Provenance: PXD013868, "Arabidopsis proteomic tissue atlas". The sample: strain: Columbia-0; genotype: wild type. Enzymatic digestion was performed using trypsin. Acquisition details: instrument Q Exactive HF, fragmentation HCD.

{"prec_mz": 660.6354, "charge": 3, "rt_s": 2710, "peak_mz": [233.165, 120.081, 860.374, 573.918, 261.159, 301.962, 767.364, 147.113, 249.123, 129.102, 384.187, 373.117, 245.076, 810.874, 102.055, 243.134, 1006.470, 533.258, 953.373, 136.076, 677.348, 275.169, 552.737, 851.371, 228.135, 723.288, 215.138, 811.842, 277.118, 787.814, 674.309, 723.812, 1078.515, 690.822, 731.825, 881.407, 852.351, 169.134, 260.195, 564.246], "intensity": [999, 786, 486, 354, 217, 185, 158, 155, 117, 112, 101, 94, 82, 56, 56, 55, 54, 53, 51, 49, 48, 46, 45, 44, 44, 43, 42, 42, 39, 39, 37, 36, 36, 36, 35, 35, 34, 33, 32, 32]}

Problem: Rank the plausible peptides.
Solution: FLPC[Carbamidomethyl]DHSLENPHEEQK [99%]

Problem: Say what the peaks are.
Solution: 147.113 = y1, 275.169 = y2, 533.258 = y4, 767.364 = y6, 384.187 = y6(2+), 881.407 = y7, 674.309 = y11(2+), 731.825 = y12(2+), 811.842 = y13(2+), 860.374 = y14(2+), 573.918 = y14(3+), 261.159 = b2, 129.102 = y1-H2O, 851.371 = y14-H2O(2+), 233.165 = a2, 215.138 = int. LE-CO, 243.134 = int. LE, 373.117 = int. PC[Carbamidomethyl]D, 102.055 = immonium E, 120.081 = immonium F